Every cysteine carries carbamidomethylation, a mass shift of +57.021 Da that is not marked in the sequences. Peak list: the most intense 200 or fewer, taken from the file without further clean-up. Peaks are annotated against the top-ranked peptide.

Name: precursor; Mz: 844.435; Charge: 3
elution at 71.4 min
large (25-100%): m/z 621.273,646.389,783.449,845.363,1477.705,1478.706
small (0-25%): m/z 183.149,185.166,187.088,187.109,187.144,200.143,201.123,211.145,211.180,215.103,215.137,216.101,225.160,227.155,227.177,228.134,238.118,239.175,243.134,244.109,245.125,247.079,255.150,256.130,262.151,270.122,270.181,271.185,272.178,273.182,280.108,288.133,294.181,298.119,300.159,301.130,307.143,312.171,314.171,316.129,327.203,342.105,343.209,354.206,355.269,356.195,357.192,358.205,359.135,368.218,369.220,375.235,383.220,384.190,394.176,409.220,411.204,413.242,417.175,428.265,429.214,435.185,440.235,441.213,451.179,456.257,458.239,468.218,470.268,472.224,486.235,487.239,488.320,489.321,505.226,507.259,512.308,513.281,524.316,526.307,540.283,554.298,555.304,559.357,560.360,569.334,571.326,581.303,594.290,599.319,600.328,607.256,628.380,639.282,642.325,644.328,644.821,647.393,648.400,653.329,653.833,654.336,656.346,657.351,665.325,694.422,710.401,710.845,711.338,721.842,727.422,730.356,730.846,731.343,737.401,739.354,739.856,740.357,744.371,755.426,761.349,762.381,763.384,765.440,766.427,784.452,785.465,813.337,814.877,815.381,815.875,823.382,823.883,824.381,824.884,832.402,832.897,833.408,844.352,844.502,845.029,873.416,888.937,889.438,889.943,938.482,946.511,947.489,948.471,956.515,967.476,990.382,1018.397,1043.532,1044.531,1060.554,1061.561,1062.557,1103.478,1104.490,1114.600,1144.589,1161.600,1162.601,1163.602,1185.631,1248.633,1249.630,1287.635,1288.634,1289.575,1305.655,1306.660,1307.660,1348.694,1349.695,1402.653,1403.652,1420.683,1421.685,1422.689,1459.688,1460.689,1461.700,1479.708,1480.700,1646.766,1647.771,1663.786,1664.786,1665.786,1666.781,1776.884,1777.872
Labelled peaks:
262.151,y_2
375.235,y_3
488.320,y_4
559.357,y_5
646.389,y_6
783.449,y_7
946.511,y_8
1060.554,y_9
1161.600,y_10
581.303,y_10²⁺
1248.633,y_11
1305.655,y_12
653.329,y_12²⁺
1420.683,y_13
710.845,y_13²⁺
1477.705,y_14
739.354,y_14²⁺
1663.786,y_15
832.402,y_15²⁺
888.937,y_16²⁺
300.159,b_3
486.235,b_4
599.319,b_5
656.346,b_6
245.125,y_2-NH3
358.205,y_3-NH3
628.380,y_6-H2O
765.440,y_7-H2O
766.427,y_7-NH3
383.220,y_7-H2O²⁺
1043.532,y_9-NH3
1287.635,y_12-H2O
1288.634,y_12-NH3
644.328,y_12-H2O²⁺
644.821,y_12-NH3²⁺
1403.652,y_13-NH3
1459.688,y_14-H2O
1460.689,y_14-NH3
730.356,y_14-H2O²⁺
730.846,y_14-NH3²⁺
1646.766,y_15-NH3
823.883,y_15-NH3²⁺
737.401,b_7-H2O
458.239,a_4
571.326,a_5
201.123,int(IS)
215.137,int(LE-CO)
227.177,int(LI)
243.134,int(LE)
244.109,int(WG)
270.181,int(LGV)
288.133,int(EW-CO)
298.119,int(EW-H2O)
301.130,int(YH)
316.129,int(EW)
357.192,int(WLG)
359.135,int(WGD)
409.220,int(HSAL)
411.204,int(LEW-H2O)
429.214,int(LEW)
456.257,int(WLGV)
271.185,int(LGV) iso1
487.239,b_4 iso1
489.321,y_4 iso1
560.360,y_5 iso1
647.393,y_6 iso1
648.400,y_6 iso2
653.833,y_12²⁺ iso1
654.336,y_12²⁺ iso2
657.351,b_6 iso1
731.343,y_14-NH3²⁺ iso1
739.856,y_14²⁺ iso1
740.357,y_14²⁺ iso2
784.452,y_7 iso1
824.381,y_15-NH3²⁺ iso1
824.884,y_15-NH3²⁺ iso2
832.897,y_15²⁺ iso1
889.438,y_16²⁺ iso1
889.943,y_16²⁺ iso2
1044.531,y_9-NH3 iso1
1061.561,y_9 iso1
1062.557,y_9 iso2
1162.601,y_10 iso1
1163.602,y_10 iso2
1249.630,y_11 iso1
1306.660,y_12 iso1
1307.660,y_12 iso2
1421.685,y_13 iso1
1422.689,y_13 iso2
1461.700,y_14-NH3 iso1
1478.706,y_14 iso1
1479.708,y_14 iso2
1480.700,y_14 iso3
1647.771,y_15-NH3 iso1
1664.786,y_15 iso1
1665.786,y_15 iso2
1666.781,y_15 iso3
First choice: GLEWLGVIWGDGSTNYHSALISR
P(correct): 0.90
PTMs: none
Bonds covered: 19 of 22
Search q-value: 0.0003
Residues whose order the peaks leave open: G1-E3, S22-R23

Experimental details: Protease: trypsin. Instrument: Q Exactive, HCD.